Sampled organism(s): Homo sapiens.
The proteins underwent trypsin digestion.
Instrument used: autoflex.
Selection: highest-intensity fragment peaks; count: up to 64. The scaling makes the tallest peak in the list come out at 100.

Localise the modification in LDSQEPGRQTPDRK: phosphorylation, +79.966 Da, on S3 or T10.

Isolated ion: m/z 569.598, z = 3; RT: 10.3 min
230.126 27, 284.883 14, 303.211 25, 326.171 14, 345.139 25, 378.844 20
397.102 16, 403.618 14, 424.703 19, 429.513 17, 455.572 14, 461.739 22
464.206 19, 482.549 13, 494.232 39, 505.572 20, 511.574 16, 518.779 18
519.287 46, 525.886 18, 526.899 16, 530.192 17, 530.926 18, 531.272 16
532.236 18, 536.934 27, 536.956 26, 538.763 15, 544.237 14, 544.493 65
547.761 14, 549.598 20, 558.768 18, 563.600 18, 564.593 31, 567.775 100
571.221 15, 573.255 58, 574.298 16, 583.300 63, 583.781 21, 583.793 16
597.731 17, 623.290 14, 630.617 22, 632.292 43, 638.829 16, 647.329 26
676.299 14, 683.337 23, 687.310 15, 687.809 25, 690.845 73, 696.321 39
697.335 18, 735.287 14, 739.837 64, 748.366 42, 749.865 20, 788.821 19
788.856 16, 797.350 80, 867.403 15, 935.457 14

The signal assigned to y9++ at 567.775, b5 at 573.255 and y10++ at 632.292 is compatible with T10 and not with S3. Answer: T10 (LDSQEPGRQT[+79.9663]PDRK).

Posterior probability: 99%
Peak identities:
ion	m/z
y2	303.211
int SQE	345.139
y9-H3PO4++	518.779
precursor-H3PO4+++	536.934
b10-H3PO4++	547.761
y9-H2O++	558.768
precursor-H2O+++	563.600
y9++	567.775
b5	573.255
y10-H3PO4++	583.300
y10-H2O++	623.290
y10++	632.292
y11-H3PO4++	647.329
y11-H2O++	687.310
y11-NH3++	687.809
y12-H3PO4++	690.845
y5	696.321
y12++	739.837
y13-H3PO4++	748.366
y13-NH3++	788.856
y13++	797.350